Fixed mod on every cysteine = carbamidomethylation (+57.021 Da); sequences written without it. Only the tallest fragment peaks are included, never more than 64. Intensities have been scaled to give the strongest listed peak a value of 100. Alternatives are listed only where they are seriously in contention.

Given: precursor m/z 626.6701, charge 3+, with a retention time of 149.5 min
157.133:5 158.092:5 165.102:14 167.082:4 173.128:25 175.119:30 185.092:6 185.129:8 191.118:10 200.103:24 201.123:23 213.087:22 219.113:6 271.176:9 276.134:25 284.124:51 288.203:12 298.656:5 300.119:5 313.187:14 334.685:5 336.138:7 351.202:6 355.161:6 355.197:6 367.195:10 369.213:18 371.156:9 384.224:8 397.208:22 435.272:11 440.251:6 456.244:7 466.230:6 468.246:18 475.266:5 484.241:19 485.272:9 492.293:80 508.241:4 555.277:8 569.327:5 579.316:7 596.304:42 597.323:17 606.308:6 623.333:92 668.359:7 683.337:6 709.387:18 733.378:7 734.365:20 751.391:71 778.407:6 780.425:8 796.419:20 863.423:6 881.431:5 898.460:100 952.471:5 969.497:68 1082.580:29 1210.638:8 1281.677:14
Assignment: LSPDAIAQLAFQMGFLR
Confidence in the match: 0.99
Molecular formula: C86H136N22O23S
Theoretical neutral mass: 1876.9869 Da
Error: +0.8 ppm
Organism: Dicentrarchus labrax
Measured neutral mass: 1876.988 Da
Stretches of unproven order: L1-S2, P3-A5
Explained peaks:
internal AI-CO 157.133
y1-NH3 158.092
internal SP-H2O 167.082
a2 173.128
y1 175.119
internal SP 185.092
internal AI 185.129
internal AF-CO 191.118
internal AQ 200.103
b2 201.123
internal PD 213.087
internal AF 219.113
y2-NH3 271.176
internal FQ 276.134
internal PDA 284.124
y2 288.203
internal SPD 300.119
internal IAQ 313.187
internal MGF 336.138
internal SPDA 371.156
internal AIAQ 384.224
internal PDAI 397.208
y3 435.272
a5 456.244
b5-H2O 466.230
internal PDAIA 468.246
y4-NH3 475.266
b5 484.241
y4 492.293
a6 569.327
b6-H2O 579.316
internal PDAIAQ 596.304
b6 597.323
y5-NH3 606.308
y5 623.333
b7 668.359
y6-NH3 734.365
y6 751.391
b8-H2O 778.407
b8 796.419
y7-NH3 881.431
y7 898.460
y8-NH3 952.471
y8 969.497
y9 1082.580
y10 1210.638
y11 1281.677

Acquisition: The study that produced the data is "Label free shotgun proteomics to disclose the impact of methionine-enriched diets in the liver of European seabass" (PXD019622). Species sampled: Dicentrarchus labrax. Sample conditions: material: liver; time: 85 days of feeding. Protein digestion was performed with trypsin. MS/MS acquired on Q Exactive.